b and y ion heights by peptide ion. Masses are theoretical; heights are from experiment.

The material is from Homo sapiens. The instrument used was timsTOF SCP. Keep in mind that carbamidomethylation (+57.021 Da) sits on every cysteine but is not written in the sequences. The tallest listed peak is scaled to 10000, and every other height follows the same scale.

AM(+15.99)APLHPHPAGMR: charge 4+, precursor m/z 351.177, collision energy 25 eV
> (334.6685,10000) <y6²⁺>
> (363.1809,6973) <y3>
> (434.2180,8809) <y4>
> (531.2708,5962) <y5>
> (668.3297,3486) <y6>
> (765.3824,4863) <y7>

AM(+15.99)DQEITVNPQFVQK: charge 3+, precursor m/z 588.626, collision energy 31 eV
> (275.1714,5869) <y2>
> (373.7134,4348) <y6²⁺>
> (462.1653,5220) <b4>
> (521.3082,5762) <y4>
> (591.2079,3914) <b5>
> (649.3668,10000) <y5>
> (746.4196,6631) <y6>
> (860.4625,9673) <y7>

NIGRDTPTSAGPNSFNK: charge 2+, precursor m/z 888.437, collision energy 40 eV
> (261.1557,7734) <y2>
> (408.2242,4536) <y3>
> (495.2562,6392) <y4>
> (556.2838,10000) <b5>
> (706.3519,4331) <y6>
> (763.3734,6802) <y7>
> (921.4424,2268) <y9>
> (1013.5010,4021) <b10>
> (1070.5225,3298) <b11>
> (1281.6182,6187) <b13>

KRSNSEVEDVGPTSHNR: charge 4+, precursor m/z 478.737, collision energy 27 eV
> (289.1619,10000) <y2>
> (384.6910,9561) <y7²⁺>
> (401.2143,8071) <b7²⁺>
> (426.2208,9385) <y3>
> (513.2528,7456) <y4>
> (523.2491,9912) <b9²⁺>
> (573.3104,5352) <b5>
> (614.3005,6929) <y5>
> (702.3529,5000) <b6>
> (711.3533,9473) <y6>
> (768.3748,1754) <y7>
> (801.4213,5352) <b7>
> (982.4701,7192) <y9>
> (1045.4908,2368) <b9>

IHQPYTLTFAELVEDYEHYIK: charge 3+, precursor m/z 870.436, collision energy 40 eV
> (379.2088,7329) <b3>
> (423.2602,5688) <y3>
> (651.3299,10000) <b11²⁺>
> (654.8271,8794) <y10²⁺>
> (853.4567,4656) <b7>
> (879.4409,8188) <b15²⁺>
> (1025.4939,9053) <b17²⁺>
> (1101.5728,5347) <b9>
> (1195.5630,3794) <y9>
> (1301.6525,6123) <b11>

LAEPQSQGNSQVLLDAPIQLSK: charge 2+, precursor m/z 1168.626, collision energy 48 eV
> (347.2289,4929) <y3>
> (475.2875,7886) <y4>
> (539.2824,6406) <b5>
> (626.3144,634) <b6>
> (685.4243,7744) <y6>
> (754.3730,6973) <b7>
> (756.4614,3169) <y7>
> (811.3945,3169) <b8>
> (871.4883,5000) <y8>
> (925.4374,10000) <b9>
> (984.5724,1902) <y9>
> (1012.4694,4788) <b10>
> (1140.5280,2605) <b11>
> (1465.7645,3521) <b14>

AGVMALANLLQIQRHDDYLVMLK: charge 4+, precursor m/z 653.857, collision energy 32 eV
> (359.1747,10000) <b4>
> (391.2374,6519) <y3>
> (430.2119,8306) <b5>
> (490.3058,9644) <y4>
> (614.3331,2322) <b7>
> (765.9085,6519) <y12²⁺>
> (829.9378,8481) <y13²⁺>
> (943.0219,9375) <y15²⁺>
> (1000.0433,10000) <y16²⁺>
> (1035.5619,7319) <y17²⁺>
> (1092.1039,4910) <y18²⁺>
> (1127.6224,8662) <y19²⁺>

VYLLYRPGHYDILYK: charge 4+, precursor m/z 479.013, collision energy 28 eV
> (310.1761,6738) <y2>
> (423.2602,5957) <y3>
> (536.3442,5391) <y4>
> (651.3712,4255) <y5>
> (652.3705,10000) <b5>
> (712.8697,7729) <y11²⁺>
> (769.4117,7803) <y12²⁺>
> (814.4345,4822) <y6>
> (825.9537,7803) <y13²⁺>

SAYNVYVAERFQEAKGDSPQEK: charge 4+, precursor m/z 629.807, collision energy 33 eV
> (276.1554,6855) <y2>
> (322.1397,7324) <b3>
> (404.2140,2817) <y3>
> (436.1827,6055) <b4>
> (444.7247,5635) <y8²⁺>
> (480.2433,7744) <y9²⁺>
> (501.2668,5728) <y4>
> (535.2511,4272) <b5>
> (544.7646,7231) <y10²⁺>
> (588.2988,7744) <y5>
> (650.8196,6104) <b11²⁺>
> (703.3257,3896) <y6>
> (760.3472,3474) <y7>
> (760.3786,3662) <y13²⁺>
> (797.3828,2301) <b7>
> (824.8999,4553) <y14²⁺>
> (860.4185,5542) <y15²⁺>
> (888.4421,1643) <y8>
> (909.9527,10000) <y16²⁺>
> (959.4792,3708) <y9>
> (991.4843,7793) <y17²⁺>
> (997.4625,5259) <b9>
> (1041.0186,6104) <y18²⁺>
> (1088.5219,2629) <y10>
> (1098.0400,3708) <y19²⁺>
> (1300.6321,423) <b11>

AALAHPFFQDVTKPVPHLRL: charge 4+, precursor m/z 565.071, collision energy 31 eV
> (256.1656,5020) <b3>
> (318.2030,5835) <y5²⁺>
> (401.2871,2839) <y3>
> (464.2616,6265) <b5>
> (480.3111,3735) <y8²⁺>
> (492.2585,2257) <b9²⁺>
> (530.8349,4241) <y9²⁺>
> (538.3460,2062) <y4>
> (561.3143,2996) <b6>
> (635.3987,10000) <y5>
> (637.8826,3113) <y11²⁺>
> (708.3828,2412) <b7>
> (734.4672,1829) <y6>
> (775.4461,2725) <y13²⁺>
> (831.5200,1713) <y7>
> (855.4512,2490) <b8>
> (897.5067,2373) <y15²⁺>
> (959.6149,3191) <y8>
> (1060.6626,2062) <y9>
> (1098.5367,1713) <b10>

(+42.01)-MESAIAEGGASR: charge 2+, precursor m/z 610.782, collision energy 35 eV
> (303.1009,1260) <b2>
> (390.1329,928) <b3>
> (390.2096,1039) <y4>
> (447.2310,4939) <y5>
> (461.1701,3250) <b4>
> (574.2542,1215) <b5>
> (576.2736,3115) <y6>
> (645.2913,740) <b6>
> (647.3107,10000) <y7>
> (760.3948,784) <y8>
> (831.4319,1227) <y9>
> (918.4639,1061) <y10>
> (1047.5065,906) <y11>

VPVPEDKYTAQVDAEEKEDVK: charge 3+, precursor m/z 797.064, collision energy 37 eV
> (246.1812,8560) <y2>
> (296.1969,10000) <b3>
> (474.2376,6895) <y8²⁺>
> (490.2508,7803) <y4>
> (522.2922,7881) <b5>
> (531.7511,9546) <y9²⁺>
> (550.7848,4016) <b10²⁺>
> (581.2853,7046) <y10²⁺>
> (614.8140,9546) <b11²⁺>
> (637.3192,3257) <b6>
> (664.3483,3105) <b12²⁺>
> (731.3570,2424) <y13²⁺>
> (747.3883,5381) <y6>
> (757.3803,5908) <b14²⁺>
> (876.4309,682) <y7>
> (876.9362,4697) <y15²⁺>
> (947.4680,3484) <y8>
> (998.9709,4167) <y17²⁺>
> (1047.4973,8184) <y18²⁺>
> (1062.4950,3865) <y9>
> (1072.5051,7119) <b19²⁺>
> (1097.0315,4092) <y19²⁺>
> (1100.5623,4243) <b10>
> (1228.6208,4395) <b11>
> (1289.6219,3560) <y11>

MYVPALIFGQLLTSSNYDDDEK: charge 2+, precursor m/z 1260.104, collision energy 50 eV
> (276.1554,1205) <y2>
> (394.1795,8193) <b3>
> (621.2362,5181) <y5>
> (675.3535,6504) <b6>
> (788.4375,6387) <b7>
> (1120.5859,10000) <b10>